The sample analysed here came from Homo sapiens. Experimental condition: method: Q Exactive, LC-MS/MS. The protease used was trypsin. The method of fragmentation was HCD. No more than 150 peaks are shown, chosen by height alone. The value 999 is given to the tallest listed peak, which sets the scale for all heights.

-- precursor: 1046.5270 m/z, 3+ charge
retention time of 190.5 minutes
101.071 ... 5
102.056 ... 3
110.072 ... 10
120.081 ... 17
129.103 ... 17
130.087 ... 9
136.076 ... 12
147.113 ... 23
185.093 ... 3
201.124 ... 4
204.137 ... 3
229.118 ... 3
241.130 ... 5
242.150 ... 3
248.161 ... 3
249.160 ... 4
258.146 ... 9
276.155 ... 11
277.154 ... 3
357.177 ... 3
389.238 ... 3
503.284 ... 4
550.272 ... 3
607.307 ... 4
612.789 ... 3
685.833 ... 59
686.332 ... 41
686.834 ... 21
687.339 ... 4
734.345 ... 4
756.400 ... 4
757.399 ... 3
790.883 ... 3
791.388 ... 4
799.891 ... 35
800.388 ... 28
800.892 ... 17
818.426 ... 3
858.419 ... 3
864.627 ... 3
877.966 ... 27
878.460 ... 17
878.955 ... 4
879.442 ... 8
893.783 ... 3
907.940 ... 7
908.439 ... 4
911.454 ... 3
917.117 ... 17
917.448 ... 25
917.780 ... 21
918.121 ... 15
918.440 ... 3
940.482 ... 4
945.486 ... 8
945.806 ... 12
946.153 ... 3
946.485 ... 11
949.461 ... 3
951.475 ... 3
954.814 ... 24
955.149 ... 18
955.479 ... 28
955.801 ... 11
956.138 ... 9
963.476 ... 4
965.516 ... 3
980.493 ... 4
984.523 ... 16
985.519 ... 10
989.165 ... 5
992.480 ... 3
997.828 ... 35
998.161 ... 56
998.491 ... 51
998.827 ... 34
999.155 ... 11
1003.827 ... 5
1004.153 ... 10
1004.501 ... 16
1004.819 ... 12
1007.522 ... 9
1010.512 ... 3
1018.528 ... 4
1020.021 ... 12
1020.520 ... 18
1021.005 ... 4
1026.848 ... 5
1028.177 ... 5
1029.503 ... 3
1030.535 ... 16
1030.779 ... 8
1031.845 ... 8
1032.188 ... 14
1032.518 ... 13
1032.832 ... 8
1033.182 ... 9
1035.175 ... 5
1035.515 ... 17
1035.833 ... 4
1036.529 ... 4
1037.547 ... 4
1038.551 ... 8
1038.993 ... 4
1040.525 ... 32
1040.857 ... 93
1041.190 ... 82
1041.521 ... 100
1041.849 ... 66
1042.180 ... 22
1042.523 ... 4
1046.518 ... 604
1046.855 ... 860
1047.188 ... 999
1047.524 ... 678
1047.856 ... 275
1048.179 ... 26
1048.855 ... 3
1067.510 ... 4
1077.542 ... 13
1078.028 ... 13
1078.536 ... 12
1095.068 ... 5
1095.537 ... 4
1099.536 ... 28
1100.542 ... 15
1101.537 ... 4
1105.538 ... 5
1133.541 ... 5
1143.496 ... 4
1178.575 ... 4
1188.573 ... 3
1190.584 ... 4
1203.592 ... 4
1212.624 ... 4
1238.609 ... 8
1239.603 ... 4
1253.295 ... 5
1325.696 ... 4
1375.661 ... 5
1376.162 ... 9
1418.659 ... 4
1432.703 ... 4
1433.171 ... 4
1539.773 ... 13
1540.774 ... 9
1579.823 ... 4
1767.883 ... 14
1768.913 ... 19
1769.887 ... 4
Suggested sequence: TRLQQELDDLLVDLDHQRQSAC[+57.0215]NLEK, 0.99
PTMs: carbamidomethylation on C22
Chemical formula: C130H217N41O47S
Calculated monoisotopic mass: 3136.5571 Da
Explained intensity: 17%
Protein: Myosin-9 (MYH9, P35579)
Protein positions: 1416-1441
Taxon: Homo sapiens
Neutral mass: 3136.559 Da
Order not shown by the fragments: T1-E6, L7-D8, V12-D13, L14-D15, H16-Q17, Q19-S20, A21-C22
Peak annotations:
y1 +K: 147.113
y2 +E: 276.155
y3 +L: 389.238
y4 +N: 503.284
y6 +AC[+57.0215]: 734.345
y9 +RQS: 1105.538
y11^2 +HQ: 685.833
y13^2 +LD: 799.891
y16^2 +LVD: 963.476
y17^2 +L: 1020.021
y18^2 +D: 1077.542
b6: 756.400
b8 +LD: 984.523
b9 +D: 1099.536
b9^2: 550.272
b10 +L: 1212.624
b11 +L: 1325.696
b15: 1767.883
b18^2 +HQR: 1095.068
y1-18: 129.103
y1-17: 130.087
y2-18: 258.146
y13-18^2: 790.883
y13-17^2: 791.388
y23-17^2: 1375.661
b2-17: 241.130
b14-17^2: 818.426
prec-18^3: 1040.525
prec-17^3: 1040.857
int(LD-28): 201.124
int(LD): 229.118
int(LQ): 242.150
int(NLE): 357.177
Imm-Q: 101.071
Imm-E: 102.056
Imm-H: 110.072
y11^2 iso1: 686.332
y11^2 iso2: 686.834
y11^2 iso3: 687.339
b6 iso1: 757.399
y13^2 iso1: 800.388
y13^2 iso2: 800.892
b8 iso1: 985.519
y17^2 iso1: 1020.520
prec-17^3 iso1: 1041.190
prec-17^3 iso2: 1041.521
prec-17^3 iso3: 1041.849
b9 iso1: 1100.542
b9 iso2: 1101.537
y23-17^2 iso1: 1376.162